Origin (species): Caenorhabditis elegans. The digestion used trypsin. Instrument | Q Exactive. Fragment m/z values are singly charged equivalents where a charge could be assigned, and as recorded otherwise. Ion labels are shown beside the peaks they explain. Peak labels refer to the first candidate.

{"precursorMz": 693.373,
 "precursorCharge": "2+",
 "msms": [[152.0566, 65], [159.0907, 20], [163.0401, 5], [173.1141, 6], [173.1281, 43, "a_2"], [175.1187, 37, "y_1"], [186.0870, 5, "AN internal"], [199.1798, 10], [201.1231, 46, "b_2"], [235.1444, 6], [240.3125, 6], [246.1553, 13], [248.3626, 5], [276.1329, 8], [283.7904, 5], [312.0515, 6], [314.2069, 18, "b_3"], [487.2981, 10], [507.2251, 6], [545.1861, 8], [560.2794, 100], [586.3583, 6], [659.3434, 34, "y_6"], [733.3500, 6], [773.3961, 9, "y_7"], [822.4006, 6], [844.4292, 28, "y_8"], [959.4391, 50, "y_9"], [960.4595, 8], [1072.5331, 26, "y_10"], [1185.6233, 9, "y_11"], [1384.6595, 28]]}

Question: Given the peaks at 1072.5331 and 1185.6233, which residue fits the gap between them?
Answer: They sit 113.0902 apart, and that matches leucine or isoleucine (L/I) (residue mass 113.0841).

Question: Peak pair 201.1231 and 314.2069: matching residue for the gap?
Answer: Gap: 113.0838 | Match: leucine or isoleucine (L/I) | Residue mass: 113.0841

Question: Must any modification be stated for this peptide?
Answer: The answer is no.

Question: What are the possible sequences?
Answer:
#1 TVLLDANQAGVER: 99%

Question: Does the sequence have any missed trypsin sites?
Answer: It has none.

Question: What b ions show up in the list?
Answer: b2 and b3.

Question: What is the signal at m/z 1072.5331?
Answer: m/z: 1072.5331 | Ion: y_10 | Description: the last 10 residues (LDANQAGVER), charge 1+

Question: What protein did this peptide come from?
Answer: Trifunctional enzyme subunit alpha, mitochondrial (ech-1.1, O17612), residues 378 to 390.